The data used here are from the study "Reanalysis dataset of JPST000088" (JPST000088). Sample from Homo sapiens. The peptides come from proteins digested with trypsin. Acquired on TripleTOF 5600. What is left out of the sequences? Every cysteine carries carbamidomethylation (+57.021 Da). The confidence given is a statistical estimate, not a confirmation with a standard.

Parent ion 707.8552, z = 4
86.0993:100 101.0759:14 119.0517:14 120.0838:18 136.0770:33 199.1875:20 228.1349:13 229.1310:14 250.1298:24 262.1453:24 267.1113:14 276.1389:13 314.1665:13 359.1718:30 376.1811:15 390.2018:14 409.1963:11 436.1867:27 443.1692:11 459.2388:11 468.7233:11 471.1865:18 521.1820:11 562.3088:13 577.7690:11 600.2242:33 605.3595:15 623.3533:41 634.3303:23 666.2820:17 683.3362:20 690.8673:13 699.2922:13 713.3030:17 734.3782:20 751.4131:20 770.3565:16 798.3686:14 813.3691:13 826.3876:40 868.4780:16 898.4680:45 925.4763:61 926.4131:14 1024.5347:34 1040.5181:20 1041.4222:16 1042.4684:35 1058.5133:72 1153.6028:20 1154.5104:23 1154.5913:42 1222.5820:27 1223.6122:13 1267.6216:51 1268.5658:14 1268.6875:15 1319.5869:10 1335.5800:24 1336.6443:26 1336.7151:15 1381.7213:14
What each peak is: 86.0993 [imm L/I]; 120.0838 [imm F]; 136.0770 [imm Y]; 262.1453 [y2]; 623.3533 [y5]; 690.8673 [b12^2+]; 734.3782 [y6-17]; 751.4131 [y6]; 826.3876 [b7]; 898.4680 [y7]; 925.4763 [b8]; 1024.5347 [b9]; 1040.5181 [y8-18]; 1058.5133 [y8]; 1267.6216 [b11]
Match: LLDSMHEVVENLLNYCFQTFLDK
Assignment confidence: fairly high
Explained intensity: 42% | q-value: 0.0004 | Species: Homo sapiens | Precursor neutral mass: 2827.392 Da | Order taken from the database: L1-E7, E10-N11, L13-Y15, T19-L21, D22-K23